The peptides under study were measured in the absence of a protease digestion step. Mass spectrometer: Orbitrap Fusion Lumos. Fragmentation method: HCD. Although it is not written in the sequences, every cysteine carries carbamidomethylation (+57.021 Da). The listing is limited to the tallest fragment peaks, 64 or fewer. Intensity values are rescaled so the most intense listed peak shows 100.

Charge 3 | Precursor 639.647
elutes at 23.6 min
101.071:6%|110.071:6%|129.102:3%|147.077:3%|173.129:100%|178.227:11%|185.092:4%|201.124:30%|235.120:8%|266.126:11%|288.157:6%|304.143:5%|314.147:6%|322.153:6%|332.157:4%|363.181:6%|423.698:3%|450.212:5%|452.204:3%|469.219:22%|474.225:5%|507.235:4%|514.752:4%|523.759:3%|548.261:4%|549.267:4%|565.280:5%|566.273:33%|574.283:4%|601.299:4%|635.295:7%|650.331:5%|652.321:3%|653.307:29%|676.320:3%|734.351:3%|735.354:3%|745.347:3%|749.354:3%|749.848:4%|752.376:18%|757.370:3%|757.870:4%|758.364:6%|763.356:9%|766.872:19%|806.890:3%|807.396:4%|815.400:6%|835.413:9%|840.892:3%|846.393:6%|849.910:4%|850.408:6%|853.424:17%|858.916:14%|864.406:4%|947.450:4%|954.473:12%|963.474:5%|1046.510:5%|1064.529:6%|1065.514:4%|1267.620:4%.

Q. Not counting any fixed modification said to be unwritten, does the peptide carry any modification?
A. No, there is none to report.

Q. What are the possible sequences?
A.
* TVSPHQGQQTTVSPHQGQ (prob. 0.99)

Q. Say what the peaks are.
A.
* 147.077 = y1
* 332.157 = y3
* 469.219 = y4
* 566.273 = y5
* 653.307 = y6
* 752.376 = y7
* 853.424 = y8
* 954.473 = y9
* 1267.620 = y12
* 766.872 = y14^2
* 815.400 = y15^2
* 858.916 = y16^2
* 201.124 = b2
* 288.157 = b3
* 650.331 = b6
* 835.413 = b8
* 963.474 = b9
* 1064.529 = b10
* 314.147 = y3-18
* 635.295 = y6-18
* 735.354 = y7-17
* 1065.514 = y10-17
* 757.870 = y14-18^2
* 758.364 = y14-17^2
* 806.890 = y15-17^2
* 849.910 = y16-18^2
* 850.408 = y16-17^2
* 1046.510 = b10-18
* 523.759 = b10-18^2
* 574.283 = b11-18^2
* 173.129 = a2
* 185.092 = int SP
* 235.120 = int PH
* 266.126 = int HQ
* 304.143 = int SPH-18
* 322.153 = int SPH
* 363.181 = int PHQ
* 450.212 = int SPHQ
* 548.261 = int PHQGQ
* 676.320 = int PHQGQQ
* 101.071 = imm Q
* 110.071 = imm H
* 807.396 = y15-17^2+i